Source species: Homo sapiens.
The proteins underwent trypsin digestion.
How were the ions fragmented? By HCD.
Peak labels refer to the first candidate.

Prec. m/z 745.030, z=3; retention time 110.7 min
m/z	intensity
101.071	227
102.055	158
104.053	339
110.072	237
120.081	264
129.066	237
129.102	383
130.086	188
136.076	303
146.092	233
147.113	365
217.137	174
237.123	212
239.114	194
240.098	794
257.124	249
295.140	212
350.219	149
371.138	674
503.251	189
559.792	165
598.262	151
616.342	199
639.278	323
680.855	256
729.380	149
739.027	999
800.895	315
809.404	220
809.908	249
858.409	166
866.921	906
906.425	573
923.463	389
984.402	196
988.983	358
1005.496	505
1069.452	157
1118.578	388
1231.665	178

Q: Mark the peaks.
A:
  147.11 y1+
  906.43 y8+
  1005.50 y9+
  503.25 y9++
  1118.58 y10+
  559.79 y10++
  1231.67 y11+
  680.86 y12++
  809.40 y14++
  866.92 y15++
  923.46 y16++
  988.98 y17++
  257.12 b2+
  129.10 y1-H2O+
  130.09 y1-NH3+
  800.90 y14-NH3++
  858.41 y15-NH3++
  239.11 b2-H2O+
  240.10 b2-NH3+
  371.14 b3-NH3+
  598.26 b5-H2O+
  984.40 b8-H2O+
  101.07 a1+
  739.03 p-H2O+++
  102.06 E immonium
  104.05 M immonium
  809.91 y14++ isotope

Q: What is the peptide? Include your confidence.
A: QQMLDQEELLVSTRGDNEK
Reliability: high

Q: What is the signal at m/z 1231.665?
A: At m/z 1231.665: y11+, corresponding to the last 11 residues (LLVSTRGDNEK), charge 1+.